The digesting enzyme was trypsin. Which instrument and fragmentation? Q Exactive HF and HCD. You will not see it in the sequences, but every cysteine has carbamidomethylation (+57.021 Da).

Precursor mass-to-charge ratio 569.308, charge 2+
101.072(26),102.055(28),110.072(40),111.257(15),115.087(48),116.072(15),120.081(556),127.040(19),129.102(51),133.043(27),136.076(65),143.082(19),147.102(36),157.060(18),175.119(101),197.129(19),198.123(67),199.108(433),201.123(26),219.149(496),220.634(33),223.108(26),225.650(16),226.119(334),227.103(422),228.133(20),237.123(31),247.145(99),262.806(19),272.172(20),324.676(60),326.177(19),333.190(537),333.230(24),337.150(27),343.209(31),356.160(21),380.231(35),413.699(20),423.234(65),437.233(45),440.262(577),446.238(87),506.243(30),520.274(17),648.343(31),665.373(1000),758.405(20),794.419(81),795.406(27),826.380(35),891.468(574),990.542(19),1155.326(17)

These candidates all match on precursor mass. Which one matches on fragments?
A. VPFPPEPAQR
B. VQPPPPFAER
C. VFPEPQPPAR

VFPEPQPPAR, listed as C. Looking at matched b and y ions, we get 3 for A, 2 for B and 10 for C.

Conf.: 99%
What each peak is: 665.37: y6, 440.26: y4, 891.47: y8, 120.08: F immonium, 333.19: y6++, 219.15: a2, 199.11: PE-CO internal, 227.10: PE internal, 226.12: PQ internal, 175.12: y1, 247.15: b2, 446.24: y8++, 794.42: y7, 198.12: PQ-CO internal, 423.23: y4-NH3, 324.68: y6-NH3++, 437.23: y8-H2O++, 343.21: y3, 648.34: y6-NH3, 102.06: E immonium, 795.41: b7, 101.07: Q immonium